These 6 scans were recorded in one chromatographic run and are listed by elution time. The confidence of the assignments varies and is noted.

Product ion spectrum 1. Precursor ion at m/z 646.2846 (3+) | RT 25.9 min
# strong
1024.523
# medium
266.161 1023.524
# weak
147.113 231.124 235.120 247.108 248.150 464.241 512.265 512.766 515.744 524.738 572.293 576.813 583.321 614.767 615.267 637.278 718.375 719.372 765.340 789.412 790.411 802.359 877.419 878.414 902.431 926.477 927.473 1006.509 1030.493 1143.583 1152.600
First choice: no confident match

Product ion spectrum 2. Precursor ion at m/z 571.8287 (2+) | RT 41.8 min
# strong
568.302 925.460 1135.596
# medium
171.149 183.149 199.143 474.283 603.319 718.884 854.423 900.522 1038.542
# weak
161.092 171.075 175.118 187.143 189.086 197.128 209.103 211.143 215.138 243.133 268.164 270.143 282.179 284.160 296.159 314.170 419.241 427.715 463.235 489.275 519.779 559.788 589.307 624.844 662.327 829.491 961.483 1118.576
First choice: ELALLNSNLR
Estimated confidence: 75%
Competing matches: n/a
Fragment assignments: 175.12: y1 | 215.14: a2 | 243.13: b2 | 296.16: b3-H2O | 314.17: b3 | 489.28: y4 | 603.32: y5 | 829.49: y7 | 900.52: y8

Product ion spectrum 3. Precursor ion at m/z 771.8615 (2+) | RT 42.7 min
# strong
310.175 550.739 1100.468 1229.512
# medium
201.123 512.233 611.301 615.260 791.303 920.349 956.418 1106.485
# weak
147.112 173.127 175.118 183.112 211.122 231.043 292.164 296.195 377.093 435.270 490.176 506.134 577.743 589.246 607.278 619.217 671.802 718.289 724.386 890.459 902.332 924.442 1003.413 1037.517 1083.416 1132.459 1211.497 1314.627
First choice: no peptide assigned

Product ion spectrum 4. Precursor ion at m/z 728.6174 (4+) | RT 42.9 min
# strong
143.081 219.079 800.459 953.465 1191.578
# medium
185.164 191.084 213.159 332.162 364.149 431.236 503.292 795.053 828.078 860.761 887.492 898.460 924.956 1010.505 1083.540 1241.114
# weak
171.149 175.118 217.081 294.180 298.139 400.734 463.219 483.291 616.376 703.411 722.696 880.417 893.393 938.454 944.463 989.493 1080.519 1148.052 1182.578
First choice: unassigned

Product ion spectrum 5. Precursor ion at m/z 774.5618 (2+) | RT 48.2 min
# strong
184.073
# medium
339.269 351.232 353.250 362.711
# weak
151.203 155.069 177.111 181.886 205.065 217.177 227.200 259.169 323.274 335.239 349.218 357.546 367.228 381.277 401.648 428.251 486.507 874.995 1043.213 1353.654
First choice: unassigned

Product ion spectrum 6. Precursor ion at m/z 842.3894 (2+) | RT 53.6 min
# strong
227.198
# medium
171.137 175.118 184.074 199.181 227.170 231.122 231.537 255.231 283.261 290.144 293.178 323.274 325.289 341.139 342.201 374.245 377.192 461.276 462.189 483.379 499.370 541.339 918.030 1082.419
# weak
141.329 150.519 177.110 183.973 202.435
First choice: no confident match

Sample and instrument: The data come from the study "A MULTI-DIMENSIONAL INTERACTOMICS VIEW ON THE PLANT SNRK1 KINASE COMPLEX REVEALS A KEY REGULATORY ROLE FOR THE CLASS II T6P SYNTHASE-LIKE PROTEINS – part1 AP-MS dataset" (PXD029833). Sample source (organism): Arabidopsis thaliana. Enzymatic digestion was performed using trypsin.